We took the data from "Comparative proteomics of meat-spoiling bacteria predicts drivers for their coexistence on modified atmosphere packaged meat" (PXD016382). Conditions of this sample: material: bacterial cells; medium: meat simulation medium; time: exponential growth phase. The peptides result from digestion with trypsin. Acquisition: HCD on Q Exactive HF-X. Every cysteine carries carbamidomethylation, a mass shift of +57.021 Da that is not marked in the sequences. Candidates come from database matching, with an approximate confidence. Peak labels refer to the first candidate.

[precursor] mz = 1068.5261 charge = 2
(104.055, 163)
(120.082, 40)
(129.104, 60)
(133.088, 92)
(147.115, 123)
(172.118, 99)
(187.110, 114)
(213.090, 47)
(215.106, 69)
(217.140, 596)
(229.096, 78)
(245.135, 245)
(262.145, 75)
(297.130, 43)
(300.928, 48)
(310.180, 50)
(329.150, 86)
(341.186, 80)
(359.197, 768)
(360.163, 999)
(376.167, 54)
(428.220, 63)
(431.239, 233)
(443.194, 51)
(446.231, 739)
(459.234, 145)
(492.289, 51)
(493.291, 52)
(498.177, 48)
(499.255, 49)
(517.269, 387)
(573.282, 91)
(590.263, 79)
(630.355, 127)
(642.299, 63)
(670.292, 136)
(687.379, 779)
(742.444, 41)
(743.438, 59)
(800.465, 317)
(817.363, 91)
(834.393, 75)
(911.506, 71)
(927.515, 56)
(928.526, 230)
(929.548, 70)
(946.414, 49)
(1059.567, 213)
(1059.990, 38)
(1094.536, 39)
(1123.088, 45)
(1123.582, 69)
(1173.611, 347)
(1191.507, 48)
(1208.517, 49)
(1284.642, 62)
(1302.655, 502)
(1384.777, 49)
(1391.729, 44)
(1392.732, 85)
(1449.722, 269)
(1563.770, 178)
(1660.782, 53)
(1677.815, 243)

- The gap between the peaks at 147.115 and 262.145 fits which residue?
  The gap amounts to 115.030; the matching residue is aspartate (D) at residue mass 115.027.

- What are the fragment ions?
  {"104.055": "immonium M", "120.082": "immonium F", "129.104": "y1-H2O", "147.115": "y1", "187.110": "int. DV-CO", "213.090": "int. PD", "215.106": "int. DV", "217.140": "a2", "229.096": "int. NN", "245.135": "b2", "262.145": "y2", "329.150": "int. DVN", "341.186": "y3-H2O", "359.197": "y3", "360.163": "b3", "376.167": "int. NNF", "428.220": "y4-H2O", "431.239": "a4", "443.194": "int. DVNN", "446.231": "y4", "459.234": "b4", "499.255": "y5-H2O", "517.269": "y5", "573.282": "b5", "630.355": "y6", "670.292": "b6-NH3", "687.379": "y7", "800.465": "y8", "817.363": "b7-NH3", "834.393": "b7", "928.526": "y9", "946.414": "b8-NH3", "1059.567": "y10", "1173.611": "y11", "1191.507": "b10-NH3", "1208.517": "b10", "1284.642": "y12-H2O", "1302.655": "y12", "1449.722": "y13", "1563.770": "y14", "1660.782": "y15-NH3", "1677.815": "y15"}

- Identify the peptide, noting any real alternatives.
  MIDVNNFENMQIGLASPDK, 99%

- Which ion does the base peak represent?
  Ion b3 is the peak at m/z 360.163: the first 3 residues (MID), charge 1+.

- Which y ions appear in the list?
  y1, y2, y3, y4, y5, y6, y7, y8, y9, y10, y11, y12, y13, y14 and y15.

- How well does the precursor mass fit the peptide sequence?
  Calculated m/z: 1068.5086; error: +16.3 ppm.